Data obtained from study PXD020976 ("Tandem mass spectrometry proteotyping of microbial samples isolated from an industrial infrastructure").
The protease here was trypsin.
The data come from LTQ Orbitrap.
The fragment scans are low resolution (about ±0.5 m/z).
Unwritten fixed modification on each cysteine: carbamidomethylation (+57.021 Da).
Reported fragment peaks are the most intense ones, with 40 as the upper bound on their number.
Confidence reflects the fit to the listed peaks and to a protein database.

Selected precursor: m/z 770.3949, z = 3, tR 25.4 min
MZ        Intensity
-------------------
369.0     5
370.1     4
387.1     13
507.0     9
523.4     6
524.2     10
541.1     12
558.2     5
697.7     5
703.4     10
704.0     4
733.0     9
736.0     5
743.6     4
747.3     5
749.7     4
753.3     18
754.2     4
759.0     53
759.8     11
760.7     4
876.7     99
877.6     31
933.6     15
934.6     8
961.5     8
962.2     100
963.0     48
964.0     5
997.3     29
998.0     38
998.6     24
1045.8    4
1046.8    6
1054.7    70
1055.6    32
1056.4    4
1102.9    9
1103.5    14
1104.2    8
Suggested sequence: NSNAGNPWLFVVGTDYALSKR
Posterior probability: 90%
Elemental formula: C104H157N29O31 | Calculated mass: 2308.1600 Da | Precursor mass error: +1.2 ppm | Explained intensity: 48% | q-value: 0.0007 | Precursor neutral mass: 2308.163 Da
Marked peaks: {"y15++": 876.7, "y16++": 933.6, "y17++": 962.2, "y18++": 998.0, "y19++": 1054.7, "y19+++": 703.4, "b4": 387.1, "b6": 558.2, "b6-NH3": 541.1}